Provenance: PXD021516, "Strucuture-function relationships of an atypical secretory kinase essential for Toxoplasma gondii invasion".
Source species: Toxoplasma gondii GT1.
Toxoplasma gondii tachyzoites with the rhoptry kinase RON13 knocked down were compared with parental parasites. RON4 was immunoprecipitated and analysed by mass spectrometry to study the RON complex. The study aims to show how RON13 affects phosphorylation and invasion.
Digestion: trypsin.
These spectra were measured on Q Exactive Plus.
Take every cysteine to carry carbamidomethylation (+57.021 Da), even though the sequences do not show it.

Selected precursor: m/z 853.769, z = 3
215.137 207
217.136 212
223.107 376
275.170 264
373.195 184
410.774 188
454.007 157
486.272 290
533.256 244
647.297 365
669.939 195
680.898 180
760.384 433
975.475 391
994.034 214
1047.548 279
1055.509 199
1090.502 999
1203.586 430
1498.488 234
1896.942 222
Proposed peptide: LMQLLEEDTVAILDSQLNEEQK (prob. 90%)
Formula: C109H183N27O41S
Theoretical neutral mass: 2558.2785 Da
Organism: Toxoplasma gondii
Neutral mass: 2558.285 Da
Residues whose order the peaks leave open: L1-Q3, L5-I12, S15-Q16, Q21-K22
Peaks accounted for:
217.136  a2
275.170  y2
373.195  b3
486.272  b4
533.256  y4
647.297  y5
760.384  y6
975.475  y8
1055.509  b9-H2O
1090.502  y9
1203.586  y10